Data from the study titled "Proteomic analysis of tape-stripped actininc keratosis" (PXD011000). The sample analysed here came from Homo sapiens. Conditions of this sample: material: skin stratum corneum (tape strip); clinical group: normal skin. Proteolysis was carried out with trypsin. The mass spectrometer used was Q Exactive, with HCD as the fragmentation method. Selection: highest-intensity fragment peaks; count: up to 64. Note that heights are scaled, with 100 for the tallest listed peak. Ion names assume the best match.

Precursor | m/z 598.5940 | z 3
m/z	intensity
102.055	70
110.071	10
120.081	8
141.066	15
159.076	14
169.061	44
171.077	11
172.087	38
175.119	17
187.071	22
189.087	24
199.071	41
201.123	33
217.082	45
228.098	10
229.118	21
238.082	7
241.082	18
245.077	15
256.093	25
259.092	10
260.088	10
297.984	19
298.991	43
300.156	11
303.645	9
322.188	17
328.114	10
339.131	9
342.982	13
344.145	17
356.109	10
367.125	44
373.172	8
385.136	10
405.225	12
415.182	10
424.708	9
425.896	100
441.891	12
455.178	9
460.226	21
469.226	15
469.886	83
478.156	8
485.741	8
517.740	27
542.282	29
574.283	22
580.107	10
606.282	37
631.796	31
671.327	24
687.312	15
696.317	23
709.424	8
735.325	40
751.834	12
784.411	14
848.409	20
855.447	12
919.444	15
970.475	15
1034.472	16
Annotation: 102.055 a1; 169.061 b2-H2O; 735.325 y5; 606.282 y4; 631.796 y10^2+; 542.282 y4-CH4SO; 517.740 y8^2+; 256.093 b3-H2O; 671.327 y5-CH4SO; 696.317 y11^2+; 187.071 b2; 574.283 y9^2+; 460.226 y7^2+; 848.409 y6; 344.145 internal-DLD; 322.188 y2; 175.119 y1; 1034.472 y8; 469.226 y3; 919.444 y7; 970.475 y8-CH4SO; 687.312 y11-H2O^2+; 159.076 a2; 784.411 y6-CH4SO; 855.447 y7-CH4SO; 751.834 y12-H2O^2+; 405.225 y3-CH4SO; 300.156 internal-LDA; 110.071 imm. H; 385.136 b4-H2O; 415.182 internal-DLDA; 424.708 y6^2+; 303.645 y4^2+; 485.741 y8-CH4SO^2+; 120.081 imm. F
Sequence: EGSEEDLDALEHM(ox)FR, probability 99%
Modifications: oxidation on M13
Molecular formula: C74H112N20O30S
Bond coverage: 12 of 14
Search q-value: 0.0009
Species: Homo sapiens
Residues whose order the peaks leave open: E1-G2, S3-E4